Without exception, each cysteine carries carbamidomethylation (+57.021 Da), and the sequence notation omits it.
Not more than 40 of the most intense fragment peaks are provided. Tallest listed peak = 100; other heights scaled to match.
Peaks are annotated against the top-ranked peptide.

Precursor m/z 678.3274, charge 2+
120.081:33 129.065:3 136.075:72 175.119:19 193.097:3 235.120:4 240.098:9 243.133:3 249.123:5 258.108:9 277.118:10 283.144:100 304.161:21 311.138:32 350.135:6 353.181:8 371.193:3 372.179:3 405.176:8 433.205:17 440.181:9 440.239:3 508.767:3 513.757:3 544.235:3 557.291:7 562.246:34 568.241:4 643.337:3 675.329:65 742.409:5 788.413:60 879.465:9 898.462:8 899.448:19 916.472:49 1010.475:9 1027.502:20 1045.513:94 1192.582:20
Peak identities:
  175.119 y1+ +R
  304.161 y2+ +E
  433.205 y3+ +E
  562.246 y4+ +E
  675.329 y5+ +L
  788.413 y6+ +L
  916.472 y7+ +Q
  1045.513 y8+ +E
  1192.582 y9+ +F
  311.138 b2+ +YF
  440.181 b3+ +E
  568.241 b4+ +Q
  544.235 y4-H2O+
  898.462 y7-H2O+
  899.448 y7-NH3+
  1027.502 y8-H2O+
  283.144 a2+
  240.098 EQ-H2O internal
  243.133 LE internal
  249.123 FE-CO internal
  258.108 EQ internal
  277.118 FE internal
  353.181 EQL-H2O internal
  371.193 EQL internal
  405.176 FEQ internal
  120.081 imm(F)
  136.075 imm(Y)
Peptide call: YFEQLLEEER, confident
Modified residues: none
Calculated monoisotopic mass: 1354.6405 Da
Error: -0.2 ppm
Intensity explained: 92%
Bond coverage: 9 of 9
Observed mass: 1354.640 Da

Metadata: Sample conditions: material: cells. The protein sample was treated with trypsin for digestion. Acquired on Orbitrap Fusion Lumos.